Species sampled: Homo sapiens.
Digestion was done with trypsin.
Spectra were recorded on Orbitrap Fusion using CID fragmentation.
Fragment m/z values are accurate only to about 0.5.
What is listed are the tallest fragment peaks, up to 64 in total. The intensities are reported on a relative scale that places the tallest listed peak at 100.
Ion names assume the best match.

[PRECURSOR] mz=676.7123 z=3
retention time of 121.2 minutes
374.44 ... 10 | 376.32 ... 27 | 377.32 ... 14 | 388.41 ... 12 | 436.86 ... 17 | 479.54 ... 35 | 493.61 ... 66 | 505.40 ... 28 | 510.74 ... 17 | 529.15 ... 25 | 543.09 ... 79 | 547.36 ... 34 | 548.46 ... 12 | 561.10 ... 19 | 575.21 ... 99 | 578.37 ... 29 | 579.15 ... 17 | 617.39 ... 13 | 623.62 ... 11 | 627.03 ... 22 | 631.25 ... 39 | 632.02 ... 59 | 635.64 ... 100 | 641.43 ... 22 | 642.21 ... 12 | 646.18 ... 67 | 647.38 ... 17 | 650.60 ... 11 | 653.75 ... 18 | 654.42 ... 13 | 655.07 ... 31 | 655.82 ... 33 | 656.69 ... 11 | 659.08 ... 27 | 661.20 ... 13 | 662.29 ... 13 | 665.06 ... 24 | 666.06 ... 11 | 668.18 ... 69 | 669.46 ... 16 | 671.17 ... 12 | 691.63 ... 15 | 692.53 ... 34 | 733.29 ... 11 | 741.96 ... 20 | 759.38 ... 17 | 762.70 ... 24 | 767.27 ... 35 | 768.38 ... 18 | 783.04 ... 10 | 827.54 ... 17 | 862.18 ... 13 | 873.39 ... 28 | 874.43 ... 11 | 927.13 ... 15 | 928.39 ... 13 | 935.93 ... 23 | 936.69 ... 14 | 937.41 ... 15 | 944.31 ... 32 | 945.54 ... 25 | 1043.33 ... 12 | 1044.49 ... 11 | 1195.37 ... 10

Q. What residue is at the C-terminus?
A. Arginine, i.e. R.

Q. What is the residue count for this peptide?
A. Peptide length = 16 residues.

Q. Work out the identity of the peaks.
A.
- y5, 547.36
- y6, 646.18
- y7, 759.38
- y8, 873.39
- y9, 944.31
- y10, 1043.33
- b6²⁺, 493.61
- b7²⁺, 543.09
- b8²⁺, 578.37
- b9²⁺, 635.64
- b10²⁺, 691.63
- b13²⁺, 827.54
- y5-H2O, 529.15
- y5 isotope, 548.46
- y8 isotope, 874.43

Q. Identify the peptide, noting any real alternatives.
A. [TMT6plex]-RDNC[Carbamidomethyl]PLVANLVTASLR [0.99]

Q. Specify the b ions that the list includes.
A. b6, b7, b8, b9, b10 and b13.

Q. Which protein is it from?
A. DNA polymerase delta catalytic subunit (POLD1, P28340), residues 834 to 849.